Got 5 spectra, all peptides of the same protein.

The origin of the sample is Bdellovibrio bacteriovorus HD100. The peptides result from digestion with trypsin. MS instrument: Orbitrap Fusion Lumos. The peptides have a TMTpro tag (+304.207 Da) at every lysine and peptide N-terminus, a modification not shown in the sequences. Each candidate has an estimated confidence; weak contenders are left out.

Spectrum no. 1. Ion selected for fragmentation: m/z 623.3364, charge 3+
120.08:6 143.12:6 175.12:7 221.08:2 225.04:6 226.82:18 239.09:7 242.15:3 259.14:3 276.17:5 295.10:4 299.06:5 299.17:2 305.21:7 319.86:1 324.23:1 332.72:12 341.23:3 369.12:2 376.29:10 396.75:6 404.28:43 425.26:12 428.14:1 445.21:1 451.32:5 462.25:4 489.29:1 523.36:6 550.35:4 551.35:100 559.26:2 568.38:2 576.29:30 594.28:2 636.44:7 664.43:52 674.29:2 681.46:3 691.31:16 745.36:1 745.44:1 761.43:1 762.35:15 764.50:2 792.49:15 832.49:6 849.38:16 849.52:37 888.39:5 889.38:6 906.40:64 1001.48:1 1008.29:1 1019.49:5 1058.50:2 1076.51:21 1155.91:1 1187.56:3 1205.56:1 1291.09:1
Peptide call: VFLQGLGSADNWTR
P(correct): 99%
Also possible: none
Fragment ions:
120.08 6 F immonium
143.12 6 none
175.12 7 y1
221.08 2 none
225.04 6 none
226.82 18 none
239.09 7 none
242.15 3 int(LQ)
259.14 3 y2-NH3
276.17 5 y2
295.10 4 none
299.06 5 none
299.17 2 int(LQG)
305.21 7 intact tag
319.86 1 none
324.23 1 none
332.72 12 none
341.23 3 none
369.12 2 none
376.29 10 a1
396.75 6 none
404.28 43 b1
425.26 12 none
428.14 1 none
445.21 1 y3-NH3
451.32 5 none
462.25 4 y3
489.29 1 none
523.36 6 a2
550.35 4 none
551.35 100 b2
559.26 2 y4-NH3
568.38 2 none
576.29 30 y4
594.28 2 none
636.44 7 a3
664.43 52 b3
674.29 2 y5-NH3
681.46 3 none
691.31 16 y5
745.36 1 none
745.44 1 none
761.43 1 none
762.35 15 y6
764.50 2 a4
792.49 15 b4
832.49 6 b5-NH3
849.38 16 y7
849.52 37 b5
888.39 5 y8-H2O
889.38 6 y8-NH3
906.40 64 y8
1001.48 1 y9-H2O
1008.29 1 none
1019.49 5 y9
1058.50 2 y10-H2O
1076.51 21 y10
1155.91 1 none
1187.56 3 none
1205.56 1 none
1291.09 1 none

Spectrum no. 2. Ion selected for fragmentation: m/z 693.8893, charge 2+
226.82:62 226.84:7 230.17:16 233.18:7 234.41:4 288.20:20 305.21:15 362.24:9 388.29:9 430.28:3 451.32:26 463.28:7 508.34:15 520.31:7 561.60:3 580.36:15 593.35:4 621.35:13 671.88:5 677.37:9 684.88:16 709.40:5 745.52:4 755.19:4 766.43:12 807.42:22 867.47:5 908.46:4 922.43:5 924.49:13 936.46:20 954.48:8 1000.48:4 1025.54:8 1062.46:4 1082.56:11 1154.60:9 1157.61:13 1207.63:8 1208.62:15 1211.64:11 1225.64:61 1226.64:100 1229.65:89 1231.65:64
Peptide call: GTGTGEEK
P(correct): 99%
Also possible: none
Fragment ions:
226.82 62 none
226.84 7 none
230.17 16 none
233.18 7 none
234.41 4 none
288.20 20 none
305.21 15 intact tag
362.24 9 b1
388.29 9 none
430.28 3 none
451.32 26 y1
463.28 7 b2
508.34 15 none
520.31 7 b3
561.60 3 none
580.36 15 y2
593.35 4 a4
621.35 13 b4
671.88 5 none
677.37 9 none
684.88 16 precursor-H2O++
709.40 5 y3
745.52 4 none
755.19 4 none
766.43 12 y4
807.42 22 b6
867.47 5 y5
908.46 4 a7
922.43 5 none
924.49 13 y6
936.46 20 b7
954.48 8 none
1000.48 4 none
1025.54 8 y7
1062.46 4 none
1082.56 11 none
1154.60 9 none
1157.61 13 none
1207.63 8 none
1208.62 15 none
1211.64 11 none
1225.64 61 none
1226.64 100 none
1229.65 89 none
1231.65 64 none

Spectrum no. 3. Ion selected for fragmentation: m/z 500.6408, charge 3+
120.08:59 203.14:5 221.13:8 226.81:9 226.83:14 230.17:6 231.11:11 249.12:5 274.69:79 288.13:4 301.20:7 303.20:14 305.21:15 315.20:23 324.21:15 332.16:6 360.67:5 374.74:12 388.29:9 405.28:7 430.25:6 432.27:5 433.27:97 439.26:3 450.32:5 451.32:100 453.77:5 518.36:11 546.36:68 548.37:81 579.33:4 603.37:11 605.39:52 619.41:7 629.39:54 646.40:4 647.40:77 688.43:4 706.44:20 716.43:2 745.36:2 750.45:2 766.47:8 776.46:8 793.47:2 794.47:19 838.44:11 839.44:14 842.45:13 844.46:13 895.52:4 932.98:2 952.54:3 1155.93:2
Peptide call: QLTFTGPK
P(correct): 99%
Also possible: none
Fragment ions:
120.08 59 F immonium
203.14 5 none
221.13 8 int(TF-CO)
226.81 9 none
226.83 14 none
230.17 6 none
231.11 11 int(TF-H2O)
249.12 5 int(TF)
274.69 79 y2++
288.13 4 none
301.20 7 none
303.20 14 y3++
305.21 15 intact tag
315.20 23 none
324.21 15 none
332.16 6 none
360.67 5 none
374.74 12 none
388.29 9 none
405.28 7 a1
430.25 6 none
432.27 5 none
433.27 97 b1
439.26 3 none
450.32 5 none
451.32 100 y1
453.77 5 none
518.36 11 a2
546.36 68 b2
548.37 81 y2
579.33 4 none
603.37 11 none
605.39 52 y3
619.41 7 a3
629.39 54 b3-H2O
646.40 4 none
647.40 77 b3
688.43 4 y4-H2O
706.44 20 y4
716.43 2 none
745.36 2 none
750.45 2 none
766.47 8 a4
776.46 8 b4-H2O
793.47 2 none
794.47 19 b4
838.44 11 none
839.44 14 none
842.45 13 none
844.46 13 none
895.52 4 b5
932.98 2 none
952.54 3 b6
1155.93 2 none

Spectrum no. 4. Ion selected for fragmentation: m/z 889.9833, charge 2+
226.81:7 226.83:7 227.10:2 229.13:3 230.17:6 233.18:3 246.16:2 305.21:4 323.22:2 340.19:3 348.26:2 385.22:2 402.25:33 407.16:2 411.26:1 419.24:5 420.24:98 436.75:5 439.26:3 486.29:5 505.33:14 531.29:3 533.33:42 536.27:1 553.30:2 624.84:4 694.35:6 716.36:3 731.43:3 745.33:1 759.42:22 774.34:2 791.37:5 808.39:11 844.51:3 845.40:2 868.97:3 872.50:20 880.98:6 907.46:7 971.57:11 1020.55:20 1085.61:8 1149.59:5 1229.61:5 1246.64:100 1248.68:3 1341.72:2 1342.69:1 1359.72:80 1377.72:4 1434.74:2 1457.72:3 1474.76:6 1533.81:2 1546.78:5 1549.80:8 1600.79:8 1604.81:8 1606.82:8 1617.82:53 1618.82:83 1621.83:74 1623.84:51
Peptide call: DIPELVNYEGVAR
P(correct): 99%
Also possible: none
Fragment ions:
226.81 7 none
226.83 7 none
227.10 2 int(PE)
229.13 3 y2-NH3
230.17 6 none
233.18 3 none
246.16 2 y2
305.21 4 intact tag
323.22 2 none
340.19 3 int(IPE)
348.26 2 none
385.22 2 y4-NH3
402.25 33 y4
407.16 2 int(NYE)
411.26 1 none
419.24 5 none
420.24 98 b1
436.75 5 none
439.26 3 int(PELV)
486.29 5 none
505.33 14 a2
531.29 3 y5
533.33 42 b2
536.27 1 none
553.30 2 int(PELVN)
624.84 4 none
694.35 6 y6
716.36 3 int(PELVNY)
731.43 3 a4
745.33 1 none
759.42 22 b4
774.34 2 none
791.37 5 y7-NH3
808.39 11 y7
844.51 3 a5
845.40 2 none
868.97 3 none
872.50 20 b5
880.98 6 precursor-H2O++
907.46 7 y8
971.57 11 b6
1020.55 20 y9
1085.61 8 b7
1149.59 5 y10
1229.61 5 y11-NH3
1246.64 100 y11
1248.68 3 b8
1341.72 2 y12-H2O
1342.69 1 y12-NH3
1359.72 80 y12
1377.72 4 b9
1434.74 2 b10
1457.72 3 none
1474.76 6 none
1533.81 2 b11
1546.78 5 none
1549.80 8 none
1600.79 8 none
1604.81 8 none
1606.82 8 none
1617.82 53 none
1618.82 83 none
1621.83 74 none
1623.84 51 none

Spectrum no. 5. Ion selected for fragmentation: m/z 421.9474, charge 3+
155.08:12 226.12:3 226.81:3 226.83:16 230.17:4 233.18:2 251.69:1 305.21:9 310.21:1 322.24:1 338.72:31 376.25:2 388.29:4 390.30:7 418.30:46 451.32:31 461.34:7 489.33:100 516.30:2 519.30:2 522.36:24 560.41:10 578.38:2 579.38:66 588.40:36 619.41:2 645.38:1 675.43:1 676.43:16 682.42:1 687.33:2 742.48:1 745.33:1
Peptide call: LAVPGAK
P(correct): 99%
Also possible: none
Fragment ions:
155.08 12 int(PG)
226.12 3 int(PGA)
226.81 3 none
226.83 16 none
230.17 4 none
233.18 2 none
251.69 1 none
305.21 9 intact tag
310.21 1 none
322.24 1 none
338.72 31 y4++
376.25 2 none
388.29 4 none
390.30 7 a1
418.30 46 b1
451.32 31 y1
461.34 7 a2
489.33 100 b2
516.30 2 none
519.30 2 none
522.36 24 y2
560.41 10 a3
578.38 2 none
579.38 66 y3
588.40 36 b3
619.41 2 none
645.38 1 none
675.43 1 none
676.43 16 y4
682.42 1 none
687.33 2 none
742.48 1 b5
745.33 1 none

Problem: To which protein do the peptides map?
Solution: Component of the Tol biopolymer transport system (Bd2053, Q6MLF8).

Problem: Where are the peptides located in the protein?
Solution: QLTFTGPK (56-63), GTGTGEEK (415-422), LAVPGAK (658-664), VFLQGLGSADNWTR (773-786), DIPELVNYEGVAR (837-849).

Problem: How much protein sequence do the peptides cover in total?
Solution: 5% coverage, from 50 of 974 residues.